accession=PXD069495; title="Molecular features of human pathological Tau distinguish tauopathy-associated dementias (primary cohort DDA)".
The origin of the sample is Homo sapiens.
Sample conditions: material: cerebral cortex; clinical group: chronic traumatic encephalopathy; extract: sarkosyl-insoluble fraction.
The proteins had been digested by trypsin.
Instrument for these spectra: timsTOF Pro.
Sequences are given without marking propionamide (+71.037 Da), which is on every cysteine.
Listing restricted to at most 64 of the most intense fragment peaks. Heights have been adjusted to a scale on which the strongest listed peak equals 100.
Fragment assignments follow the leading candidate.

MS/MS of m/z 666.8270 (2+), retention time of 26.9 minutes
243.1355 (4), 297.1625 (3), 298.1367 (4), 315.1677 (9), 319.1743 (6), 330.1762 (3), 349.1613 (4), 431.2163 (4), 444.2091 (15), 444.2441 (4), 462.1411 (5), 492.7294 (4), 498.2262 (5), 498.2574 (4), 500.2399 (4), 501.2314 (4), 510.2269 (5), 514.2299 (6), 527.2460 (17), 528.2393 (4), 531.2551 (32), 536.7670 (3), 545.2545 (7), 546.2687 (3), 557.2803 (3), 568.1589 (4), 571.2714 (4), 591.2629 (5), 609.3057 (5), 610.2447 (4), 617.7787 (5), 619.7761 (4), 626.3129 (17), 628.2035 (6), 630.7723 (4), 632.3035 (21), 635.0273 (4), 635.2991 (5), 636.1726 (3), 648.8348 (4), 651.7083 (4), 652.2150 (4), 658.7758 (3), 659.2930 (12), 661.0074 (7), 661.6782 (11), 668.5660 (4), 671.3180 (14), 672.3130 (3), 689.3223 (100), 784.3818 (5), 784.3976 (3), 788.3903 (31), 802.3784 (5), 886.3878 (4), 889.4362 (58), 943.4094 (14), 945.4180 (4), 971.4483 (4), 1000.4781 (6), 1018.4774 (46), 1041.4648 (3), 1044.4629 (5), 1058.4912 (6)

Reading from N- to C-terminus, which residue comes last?
The residue is arginine (R).

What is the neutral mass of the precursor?
Take the m/z, subtract 1.00728, multiply what remains by 2, and you get 1331.639 Da.

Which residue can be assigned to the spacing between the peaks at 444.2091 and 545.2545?
The difference is 101.0454, which corresponds to threonine (T), residue mass 101.0477.

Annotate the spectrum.
y7 = 689.3223, y9 = 889.4362, y10 = 1018.4774, y5 = 531.2551, y8 = 788.3903, y6 = 632.3035, b6-H2O = 626.3129, b5-H2O = 527.2460, b4 = 444.2091, y7-H2O = 671.3180, b3 = 315.1677, b5 = 545.2545, y5-NH3 = 514.2299, y3 = 319.1743, y10-H2O = 1000.4781, b8-H2O = 784.3818, b8 = 802.3784, b5-NH3 = 528.2393, b3-NH3 = 298.1367, int. LE = 243.1355, int. SLET = 431.2163, y10-NH3++ = 501.2314, y11-H2O++ = 557.2803

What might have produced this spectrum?
NSLETVGTPDSGR
Certainty: 0.99

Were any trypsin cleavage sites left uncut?
Zero missed sites.

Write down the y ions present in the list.
y3, y5, y6, y7, y8, y9 and y10.

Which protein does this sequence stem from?
Synaptotagmin-7 (SYT7, O43581), residues 51 to 63.

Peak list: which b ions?
b3, b4, b5 and b8.